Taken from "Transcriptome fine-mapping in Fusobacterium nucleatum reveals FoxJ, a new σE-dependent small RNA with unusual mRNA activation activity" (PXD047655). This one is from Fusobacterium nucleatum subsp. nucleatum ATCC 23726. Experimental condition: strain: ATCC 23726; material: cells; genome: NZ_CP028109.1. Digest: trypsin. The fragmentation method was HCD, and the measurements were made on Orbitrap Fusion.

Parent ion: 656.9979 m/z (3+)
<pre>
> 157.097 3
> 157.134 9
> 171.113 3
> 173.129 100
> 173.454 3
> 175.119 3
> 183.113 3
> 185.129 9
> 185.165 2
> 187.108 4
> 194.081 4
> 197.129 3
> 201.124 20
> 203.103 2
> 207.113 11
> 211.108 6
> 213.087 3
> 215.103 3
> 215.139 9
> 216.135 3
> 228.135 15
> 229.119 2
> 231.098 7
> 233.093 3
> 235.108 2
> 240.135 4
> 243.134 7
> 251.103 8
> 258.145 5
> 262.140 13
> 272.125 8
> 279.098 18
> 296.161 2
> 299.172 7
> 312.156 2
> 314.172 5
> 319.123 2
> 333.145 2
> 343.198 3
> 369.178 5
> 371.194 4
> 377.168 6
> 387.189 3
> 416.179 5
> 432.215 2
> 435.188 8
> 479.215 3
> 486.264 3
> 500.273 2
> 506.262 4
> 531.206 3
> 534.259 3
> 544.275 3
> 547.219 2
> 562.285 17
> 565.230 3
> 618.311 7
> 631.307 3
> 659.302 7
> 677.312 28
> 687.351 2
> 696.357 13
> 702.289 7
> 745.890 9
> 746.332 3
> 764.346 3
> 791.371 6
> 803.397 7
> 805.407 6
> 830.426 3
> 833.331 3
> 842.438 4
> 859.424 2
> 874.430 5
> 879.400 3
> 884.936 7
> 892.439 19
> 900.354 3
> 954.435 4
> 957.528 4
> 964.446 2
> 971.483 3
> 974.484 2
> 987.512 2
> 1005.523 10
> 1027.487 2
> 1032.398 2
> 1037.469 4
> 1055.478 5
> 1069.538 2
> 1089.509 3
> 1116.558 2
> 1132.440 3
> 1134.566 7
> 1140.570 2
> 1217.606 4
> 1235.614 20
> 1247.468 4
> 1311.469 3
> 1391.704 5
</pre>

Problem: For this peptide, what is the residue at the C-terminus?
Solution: It is lysine (K).

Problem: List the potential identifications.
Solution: SIYDVGVTEISKN(deam)GKDDK
Match confidence: near certain, 99%

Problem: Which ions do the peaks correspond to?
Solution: 157.097 = int(VG), 173.129 = a2, 183.113 = b2-H2O, 187.108 = int(DV-CO), 201.124 = b2, 203.103 = int(TE-CO), 213.087 = int(TE-H2O), 215.103 = int(DV), 215.139 = int(EI-CO), 216.135 = int(SK), 231.098 = int(TE), 240.135 = int(GVT-H2O), 243.134 = int(EI), 251.103 = int(YD-CO), 258.145 = int(GVT), 262.140 = y2, 272.125 = int(DVG), 279.098 = int(YD), 371.194 = int(DVGV), 377.168 = y3, 387.189 = int(GVTE), 416.179 = int(N(deam)GKD), 435.188 = int(YDVG), 479.215 = b4, 544.275 = y5-H2O, 562.285 = y5, 618.311 = y11(2+), 659.302 = y6-H2O, 677.312 = y6, 687.351 = y13-H2O(2+), 696.357 = y13(2+), 745.890 = y14(2+), 803.397 = y15(2+), 805.407 = y7, 874.430 = y8-H2O, 884.936 = y16(2+), 892.439 = y8, 987.512 = y9-H2O, 1005.523 = y9, 1116.558 = y10-H2O, 1134.566 = y10, 1217.606 = y11-H2O, 1235.614 = y11, 1391.704 = y13

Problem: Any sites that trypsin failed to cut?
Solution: 2 (after K12 and K15).

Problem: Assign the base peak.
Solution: The ion a2 gives the peak at m/z 173.129; it corresponds to the first 2 residues (SI), charge 1+, minus CO.

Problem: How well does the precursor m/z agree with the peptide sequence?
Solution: Since the calculated m/z is 656.9969, the error works out to +1.6 ppm.

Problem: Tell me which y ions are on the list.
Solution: y2, y3, y5, y6, y7, y8, y9, y10, y11, y13, y14, y15 and y16.